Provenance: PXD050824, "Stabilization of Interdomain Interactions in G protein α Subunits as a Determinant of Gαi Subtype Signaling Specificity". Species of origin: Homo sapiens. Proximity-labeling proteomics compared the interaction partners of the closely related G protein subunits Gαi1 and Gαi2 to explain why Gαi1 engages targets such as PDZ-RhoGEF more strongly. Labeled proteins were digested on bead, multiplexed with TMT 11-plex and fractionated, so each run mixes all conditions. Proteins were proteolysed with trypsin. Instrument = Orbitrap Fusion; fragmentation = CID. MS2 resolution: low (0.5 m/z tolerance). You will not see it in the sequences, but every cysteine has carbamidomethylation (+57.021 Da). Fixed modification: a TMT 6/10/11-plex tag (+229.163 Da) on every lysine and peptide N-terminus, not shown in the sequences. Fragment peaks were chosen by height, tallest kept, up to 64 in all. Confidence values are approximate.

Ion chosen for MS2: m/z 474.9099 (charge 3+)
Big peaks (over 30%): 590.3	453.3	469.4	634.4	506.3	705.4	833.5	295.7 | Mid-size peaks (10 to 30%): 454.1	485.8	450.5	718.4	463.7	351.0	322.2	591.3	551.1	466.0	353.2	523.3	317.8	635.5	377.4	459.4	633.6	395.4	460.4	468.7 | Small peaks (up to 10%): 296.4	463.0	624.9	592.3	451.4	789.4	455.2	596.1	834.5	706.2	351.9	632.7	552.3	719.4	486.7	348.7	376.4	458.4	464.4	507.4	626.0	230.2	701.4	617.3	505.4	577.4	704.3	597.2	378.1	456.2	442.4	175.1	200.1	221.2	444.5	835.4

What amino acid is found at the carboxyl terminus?
Arginine (R).

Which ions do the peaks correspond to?
322.2	y2
453.3	y3
590.3	y4
295.7	y4(2+)
718.4	y5
789.4	y6
395.4	y6(2+)
459.4	y7(2+)
377.4	b1
506.3	b2
634.4	b3
317.8	b3(2+)
705.4	b4
353.2	b4(2+)
833.5	b5
485.8	b6(2+)
624.9	b8(2+)
701.4	y5-NH3
454.1	y3 M+1
507.4	b2 M+1
591.3	y4 M+1
635.5	b3 M+1
719.4	y5 M+1
834.5	b5 M+1

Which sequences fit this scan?
FEQAQHMFR - confident, 99%

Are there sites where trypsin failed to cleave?
None.

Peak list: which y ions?
y2, y3, y4, y5, y6 and y7.

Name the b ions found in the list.
b1, b2, b3, b4, b5, b6 and b8.

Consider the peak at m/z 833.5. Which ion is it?
Ion: b5. m/z: 833.5. Corresponds to the first 5 residues (FEQAQ), charge 1+.